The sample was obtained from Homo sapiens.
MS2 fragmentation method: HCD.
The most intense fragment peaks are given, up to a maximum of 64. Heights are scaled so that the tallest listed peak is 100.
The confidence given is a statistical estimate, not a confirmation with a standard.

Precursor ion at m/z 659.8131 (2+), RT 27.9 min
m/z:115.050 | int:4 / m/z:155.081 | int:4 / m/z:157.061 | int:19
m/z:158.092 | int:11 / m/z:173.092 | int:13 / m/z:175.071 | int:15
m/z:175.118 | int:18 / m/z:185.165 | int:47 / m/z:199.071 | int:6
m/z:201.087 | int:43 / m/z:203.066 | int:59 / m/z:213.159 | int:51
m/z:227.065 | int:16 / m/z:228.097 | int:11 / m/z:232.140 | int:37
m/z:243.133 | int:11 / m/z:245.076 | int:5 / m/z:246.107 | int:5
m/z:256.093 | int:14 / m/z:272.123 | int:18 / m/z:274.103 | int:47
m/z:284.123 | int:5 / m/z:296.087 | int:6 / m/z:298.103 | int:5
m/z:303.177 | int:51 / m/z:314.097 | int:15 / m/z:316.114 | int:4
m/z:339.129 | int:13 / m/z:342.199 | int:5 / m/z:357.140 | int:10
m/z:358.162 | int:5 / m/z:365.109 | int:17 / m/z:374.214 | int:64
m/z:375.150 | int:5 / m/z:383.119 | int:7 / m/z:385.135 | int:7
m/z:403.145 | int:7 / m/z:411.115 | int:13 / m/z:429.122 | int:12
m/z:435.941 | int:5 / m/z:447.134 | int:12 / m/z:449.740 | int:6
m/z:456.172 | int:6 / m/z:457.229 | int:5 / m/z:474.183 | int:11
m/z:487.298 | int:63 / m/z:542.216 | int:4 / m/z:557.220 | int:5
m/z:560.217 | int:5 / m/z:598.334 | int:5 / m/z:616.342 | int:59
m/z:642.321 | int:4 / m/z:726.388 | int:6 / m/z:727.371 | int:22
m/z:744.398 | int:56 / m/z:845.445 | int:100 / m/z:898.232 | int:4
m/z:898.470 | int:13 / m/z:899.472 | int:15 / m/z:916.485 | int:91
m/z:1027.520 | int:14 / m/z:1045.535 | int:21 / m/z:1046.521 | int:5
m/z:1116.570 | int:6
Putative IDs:
- SDAEATQELAAGR	very high
PTMs: none
Elemental formula: C52H87N17O23
Calculated monoisotopic mass: 1317.6161 Da
Intensity explained: 74%
Cleavages seen: 11 of 12
Assigned peaks:
internal-AT-H2O 155.081
y(1)-NH3 158.092
internal-AT 173.092
a(2) 175.071
y(1) 175.118
internal-AE 201.087
b(2) 203.066
y(2) 232.140
internal-EL 243.133
a(3) 246.107
b(3)-H2O 256.093
internal-AEA 272.123
b(3) 274.103
internal-DAE-H2O 298.103
y(3) 303.177
internal-DAE 316.114
y(4) 374.214
a(4) 375.150
b(4)-H2O 385.135
b(4) 403.145
y(9)-H2O²⁺ 449.740
b(5)-H2O 456.172
b(5) 474.183
y(5) 487.298
b(6)-H2O 557.220
y(6)-H2O 598.334
y(6) 616.342
y(7)-H2O 726.388
y(7)-NH3 727.371
y(7) 744.398
y(8) 845.445
y(9)-H2O 898.470
y(9) 916.485
y(10)-H2O 1027.520
y(10) 1045.535
y(11) 1116.570